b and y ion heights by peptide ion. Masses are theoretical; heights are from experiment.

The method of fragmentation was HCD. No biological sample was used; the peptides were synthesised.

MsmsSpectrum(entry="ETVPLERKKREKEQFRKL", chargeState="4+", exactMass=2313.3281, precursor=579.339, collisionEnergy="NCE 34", peaks=[
    (231.098, 2, "b2"),
    (497.304, 22, "y11^3"),
    (549.337, 2, "y12^3"),
    (592.352, 2, "y13^3"),
    (619.372, 4, "b10^2"),
    (630.046, 6, "y14^3"),
    (662.397, 100, "y15^3"),
    (685.720, 2, "b16^3"),
    (691.425, 2, "y5"),
    (695.420, 16, "y16^3"),
    (728.418, 2, "b17^3"),
    (729.102, 8, "y17^3")
])

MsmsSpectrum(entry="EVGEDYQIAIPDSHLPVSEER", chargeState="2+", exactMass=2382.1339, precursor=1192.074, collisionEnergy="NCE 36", peaks=[
    (175.119, 14, "y1"),
    (229.118, 5, "b2"),
    (304.162, 13, "y2"),
    (415.182, 5, "b4"),
    (520.236, 8, "y4"),
    (530.209, 8, "b5"),
    (693.273, 9, "b6"),
    (716.357, 58, "y6"),
    (829.441, 12, "y7"),
    (966.500, 5, "y8"),
    (1053.532, 60, "y9"),
    (1168.559, 5, "y10"),
    (1265.612, 100, "y11"),
    (1378.696, 15, "y12"),
    (1449.733, 29, "y13"),
    (1562.817, 9, "y14")
])

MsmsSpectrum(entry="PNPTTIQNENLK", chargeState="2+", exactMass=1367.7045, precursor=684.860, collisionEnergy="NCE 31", peaks=[
    (147.113, 7, "y1"),
    (212.103, 100, "b2"),
    (260.197, 4, "y2"),
    (309.156, 2, "b3"),
    (374.240, 7, "y3"),
    (410.203, 3, "b4"),
    (503.282, 4, "y4"),
    (511.251, 2, "b5"),
    (530.785, 1, "y9^2"),
    (579.312, 62, "y10^2"),
    (617.325, 16, "y5"),
    (624.335, 2, "b6"),
    (636.333, 7, "y11^2"),
    (745.384, 27, "y6"),
    (858.468, 18, "y7"),
    (959.516, 25, "y8"),
    (1060.563, 14, "y9"),
    (1157.616, 77, "y10"),
    (1271.659, 4, "y11")
])

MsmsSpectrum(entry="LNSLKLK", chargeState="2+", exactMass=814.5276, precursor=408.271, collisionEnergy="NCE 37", peaks=[
    (147.113, 64, "y1"),
    (228.134, 50, "b2"),
    (260.197, 94, "y2"),
    (294.708, 4, "y5^2"),
    (315.166, 100, "b3"),
    (351.729, 4, "y6^2"),
    (388.292, 94, "y3"),
    (501.376, 33, "y4"),
    (556.345, 53, "b5"),
    (588.408, 93, "y5"),
    (669.429, 3, "b6"),
    (702.451, 76, "y6")
])